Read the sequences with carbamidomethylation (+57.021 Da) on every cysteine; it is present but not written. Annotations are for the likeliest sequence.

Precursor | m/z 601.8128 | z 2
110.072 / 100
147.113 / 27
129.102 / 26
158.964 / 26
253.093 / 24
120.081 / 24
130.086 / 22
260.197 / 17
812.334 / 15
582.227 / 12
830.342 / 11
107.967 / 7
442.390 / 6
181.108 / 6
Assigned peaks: y1 147.113; y2 260.197; b2 253.093; b6 582.227; b8 830.342; y1-H2O 129.102; y1-NH3 130.086; b8-H2O 812.334; imm. H 110.072; imm. F 120.081
Potential peptides:
1. HDGGNTFTILK, probability 0.99
Elemental formula: C53H83N15O17; Theoretical neutral mass: 1201.6091 Da; Mass error: +1.6 ppm; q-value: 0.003; Taxon: Rattus norvegicus; Precursor neutral mass: 1201.611 Da; Peptide ends: one end was not made by the enzyme

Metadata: Derived from Rattus norvegicus. The proteins had been digested by trypsin.